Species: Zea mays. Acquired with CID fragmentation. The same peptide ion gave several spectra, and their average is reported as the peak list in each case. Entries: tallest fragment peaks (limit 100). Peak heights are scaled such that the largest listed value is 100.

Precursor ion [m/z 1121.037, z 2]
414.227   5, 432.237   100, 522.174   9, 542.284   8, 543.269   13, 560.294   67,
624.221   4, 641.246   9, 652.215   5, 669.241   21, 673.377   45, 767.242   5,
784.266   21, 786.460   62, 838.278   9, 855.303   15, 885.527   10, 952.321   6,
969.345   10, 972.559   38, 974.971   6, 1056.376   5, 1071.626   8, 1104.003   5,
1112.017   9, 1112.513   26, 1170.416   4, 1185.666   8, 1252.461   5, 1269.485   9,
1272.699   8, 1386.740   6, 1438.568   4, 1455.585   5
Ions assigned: 432.237 [y4], 560.294 [y5], 673.377 [y6], 786.460 [y7], 885.527 [y8], 972.559 [y9], 1071.626 [y10], 1185.666 [y11], 1272.699 [y12], 1386.740 [y13], 974.971 [y18++], 522.174 [b4], 669.241 [b5], 784.266 [b6], 855.303 [b7], 969.345 [b8], 1056.376 [b9], 1170.416 [b10], 1269.485 [b11], 1455.585 [b13], 414.227 [y4-H2O], 542.284 [y5-H2O], 543.269 [y5-NH3], 652.215 [b5-NH3], 767.242 [b6-NH3], 838.278 [b7-NH3], 952.321 [b8-NH3], 1252.461 [b11-NH3], 641.246 [a5], 1112.017 [prec-H2O++], 1112.513 [prec-NH3++]
Interpretation: YEDNFDANSNVSVIIQPTSK
Assignment confidence: 0.99
Competing matches: n/a
Matched intensity: 98%
Residues whose order the peaks leave open: Y1-E2, D3-N4, P17-K20